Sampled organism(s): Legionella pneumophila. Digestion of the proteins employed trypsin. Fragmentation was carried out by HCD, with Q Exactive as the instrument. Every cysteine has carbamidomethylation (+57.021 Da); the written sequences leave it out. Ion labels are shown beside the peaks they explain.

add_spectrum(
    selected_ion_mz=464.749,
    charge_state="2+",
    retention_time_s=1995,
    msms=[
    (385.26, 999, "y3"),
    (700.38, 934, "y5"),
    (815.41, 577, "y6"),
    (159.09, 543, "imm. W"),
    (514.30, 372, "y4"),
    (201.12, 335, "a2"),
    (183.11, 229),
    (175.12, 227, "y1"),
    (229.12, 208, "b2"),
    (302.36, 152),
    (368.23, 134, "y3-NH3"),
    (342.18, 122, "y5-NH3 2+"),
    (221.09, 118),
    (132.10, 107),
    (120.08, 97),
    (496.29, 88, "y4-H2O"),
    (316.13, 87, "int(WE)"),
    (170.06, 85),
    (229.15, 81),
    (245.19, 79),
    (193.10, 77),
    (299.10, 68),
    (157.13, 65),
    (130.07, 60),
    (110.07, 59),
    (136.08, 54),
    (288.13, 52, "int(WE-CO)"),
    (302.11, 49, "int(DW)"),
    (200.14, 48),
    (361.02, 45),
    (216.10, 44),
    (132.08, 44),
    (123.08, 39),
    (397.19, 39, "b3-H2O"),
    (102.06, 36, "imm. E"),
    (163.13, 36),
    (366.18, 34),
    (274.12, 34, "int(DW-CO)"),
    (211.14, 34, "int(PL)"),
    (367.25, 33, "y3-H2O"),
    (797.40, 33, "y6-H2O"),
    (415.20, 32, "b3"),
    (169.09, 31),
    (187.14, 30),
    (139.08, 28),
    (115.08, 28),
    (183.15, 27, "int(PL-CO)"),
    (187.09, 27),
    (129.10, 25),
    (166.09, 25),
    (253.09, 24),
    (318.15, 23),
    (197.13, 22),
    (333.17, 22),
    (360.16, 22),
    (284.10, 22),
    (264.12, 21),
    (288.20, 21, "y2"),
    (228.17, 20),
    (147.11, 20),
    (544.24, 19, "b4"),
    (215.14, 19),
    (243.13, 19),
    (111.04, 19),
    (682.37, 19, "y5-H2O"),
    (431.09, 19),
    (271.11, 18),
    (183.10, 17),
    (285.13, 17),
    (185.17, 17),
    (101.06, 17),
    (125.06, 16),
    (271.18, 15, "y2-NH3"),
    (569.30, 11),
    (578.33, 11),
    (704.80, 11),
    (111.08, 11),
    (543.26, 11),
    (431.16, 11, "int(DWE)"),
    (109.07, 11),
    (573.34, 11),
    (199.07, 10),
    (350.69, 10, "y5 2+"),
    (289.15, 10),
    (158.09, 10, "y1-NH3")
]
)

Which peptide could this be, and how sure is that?
1. LDWEPLR - 99%

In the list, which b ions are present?
b2, b3 and b4.